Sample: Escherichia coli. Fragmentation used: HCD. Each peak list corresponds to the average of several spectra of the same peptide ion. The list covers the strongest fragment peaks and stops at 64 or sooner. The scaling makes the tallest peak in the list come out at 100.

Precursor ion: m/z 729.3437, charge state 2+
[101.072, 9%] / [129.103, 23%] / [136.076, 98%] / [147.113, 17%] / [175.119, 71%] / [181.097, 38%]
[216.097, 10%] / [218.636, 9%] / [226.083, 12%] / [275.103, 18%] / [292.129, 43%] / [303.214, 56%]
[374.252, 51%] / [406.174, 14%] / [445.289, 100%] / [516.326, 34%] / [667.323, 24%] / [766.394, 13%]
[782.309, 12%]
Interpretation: YQNTGQVC(triox)AAAKR
Confidence: 99%
Mods: trioxidation on C8 | Theoretical neutral mass: 1456.6729 Da | Source protein: Succinate semialdehyde dehydrogenase [NAD(P)+] Sad (sad, P76149) | Protein positions: 261-273 | Organism: Escherichia coli | Residues whose order the peaks leave open: Y1-Q2, T4-Q6
Identified fragments: {"101.072": "immonium Q", "136.076": "immonium Y", "175.119": "y1", "216.097": "NT internal", "275.103": "b2-NH3", "292.129": "b2", "303.214": "y2", "374.252": "y3", "406.174": "b3", "445.289": "y4", "516.326": "y5", "667.323": "y6", "766.394": "y7"}